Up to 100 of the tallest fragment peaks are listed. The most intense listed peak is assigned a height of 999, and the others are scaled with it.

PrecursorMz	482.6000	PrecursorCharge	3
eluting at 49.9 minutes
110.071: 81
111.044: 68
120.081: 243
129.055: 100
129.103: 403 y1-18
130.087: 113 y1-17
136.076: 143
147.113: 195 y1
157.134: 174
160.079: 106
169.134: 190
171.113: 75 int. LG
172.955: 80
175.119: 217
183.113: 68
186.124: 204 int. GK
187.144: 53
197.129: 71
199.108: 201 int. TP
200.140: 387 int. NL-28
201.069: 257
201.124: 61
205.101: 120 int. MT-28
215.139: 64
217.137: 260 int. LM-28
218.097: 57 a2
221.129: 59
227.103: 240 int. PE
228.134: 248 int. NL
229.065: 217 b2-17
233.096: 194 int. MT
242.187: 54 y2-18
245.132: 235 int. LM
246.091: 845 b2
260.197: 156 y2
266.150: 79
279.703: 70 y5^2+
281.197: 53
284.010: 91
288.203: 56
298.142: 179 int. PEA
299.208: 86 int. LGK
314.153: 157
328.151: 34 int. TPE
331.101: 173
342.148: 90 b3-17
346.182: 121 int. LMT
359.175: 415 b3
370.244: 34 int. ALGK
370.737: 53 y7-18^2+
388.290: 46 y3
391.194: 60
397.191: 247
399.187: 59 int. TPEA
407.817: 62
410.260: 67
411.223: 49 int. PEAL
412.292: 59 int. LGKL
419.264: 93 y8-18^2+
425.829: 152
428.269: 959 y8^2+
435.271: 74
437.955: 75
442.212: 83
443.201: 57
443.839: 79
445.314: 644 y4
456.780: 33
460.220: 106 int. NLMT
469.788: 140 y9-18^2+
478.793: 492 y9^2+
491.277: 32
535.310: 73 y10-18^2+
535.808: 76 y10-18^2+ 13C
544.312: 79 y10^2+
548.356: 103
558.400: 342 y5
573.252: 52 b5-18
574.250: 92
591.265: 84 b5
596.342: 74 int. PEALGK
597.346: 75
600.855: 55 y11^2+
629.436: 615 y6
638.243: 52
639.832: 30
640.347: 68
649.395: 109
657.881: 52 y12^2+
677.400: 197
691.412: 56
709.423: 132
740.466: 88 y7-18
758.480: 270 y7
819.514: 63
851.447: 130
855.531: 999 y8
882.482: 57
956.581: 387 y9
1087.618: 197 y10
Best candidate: MNLMTPEALGKLK
Confidence in the match: 99%
Chemical formula: C63H112N16O18S2 | Calculated mass: 1444.7782 Da | From protein: Exocyst complex component 8 (EXOC8, Q8IYI6) | Position in protein: 578-590 | Organism: Homo sapiens | Measured neutral mass: 1444.778 Da | Residues the ladder does not order: none

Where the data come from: This one is from Homo sapiens. Proteolysis was carried out with trypsin. Method used for fragmentation: HCD.